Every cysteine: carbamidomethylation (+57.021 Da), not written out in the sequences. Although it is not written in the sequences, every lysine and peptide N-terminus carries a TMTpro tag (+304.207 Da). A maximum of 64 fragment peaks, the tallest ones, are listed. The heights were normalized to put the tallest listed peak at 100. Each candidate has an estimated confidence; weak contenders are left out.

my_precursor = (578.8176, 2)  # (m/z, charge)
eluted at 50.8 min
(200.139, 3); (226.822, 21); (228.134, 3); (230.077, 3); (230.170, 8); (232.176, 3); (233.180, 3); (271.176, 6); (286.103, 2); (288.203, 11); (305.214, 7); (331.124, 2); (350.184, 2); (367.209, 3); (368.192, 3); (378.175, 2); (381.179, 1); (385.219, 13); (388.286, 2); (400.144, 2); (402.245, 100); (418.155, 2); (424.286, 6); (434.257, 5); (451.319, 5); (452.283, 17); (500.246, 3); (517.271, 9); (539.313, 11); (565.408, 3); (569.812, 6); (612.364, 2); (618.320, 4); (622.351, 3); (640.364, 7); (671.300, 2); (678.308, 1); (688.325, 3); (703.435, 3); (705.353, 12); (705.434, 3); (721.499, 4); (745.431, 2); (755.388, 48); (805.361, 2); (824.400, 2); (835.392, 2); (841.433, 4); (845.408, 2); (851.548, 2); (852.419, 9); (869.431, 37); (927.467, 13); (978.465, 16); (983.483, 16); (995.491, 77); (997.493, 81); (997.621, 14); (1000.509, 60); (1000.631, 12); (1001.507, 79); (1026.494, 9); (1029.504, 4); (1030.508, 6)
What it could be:
- FSTDNLR (confidence 99%)
Modified residues: only the fixed ones; Calculated mass: 1155.6209 Da; Precursor error: -0.2 ppm; Matched intensity: 39%; Cleavages seen: 5 of 6; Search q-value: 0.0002; From protein: DNA gyrase subunit B (gyrB, Q6MRR8)
Explained peaks:
288.203 y2
402.245 y3
517.271 y4
618.320 y5
705.353 y6
452.283 b1
539.313 b2
640.364 b3
755.388 b4
869.431 b5
271.176 y2-NH3
385.219 y3-NH3
500.246 y4-NH3
688.325 y6-NH3
622.351 b3-H2O
424.286 a1
612.364 a3
841.433 a5
569.812 precursor-H2O++
331.124 internal TDN
418.155 internal STDN
305.214 tag ion

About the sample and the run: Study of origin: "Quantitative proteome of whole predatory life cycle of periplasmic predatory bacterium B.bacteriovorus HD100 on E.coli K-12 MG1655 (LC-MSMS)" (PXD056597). The biological source of the sample is Bdellovibrio bacteriovorus HD100. Sample conditions: strain: HD100 and K-12 MG1655; material: cell pellet; genotype: wild type; medium: Ca/HEPES buffer. The proteins had been digested by trypsin. The data come from Orbitrap Fusion Lumos.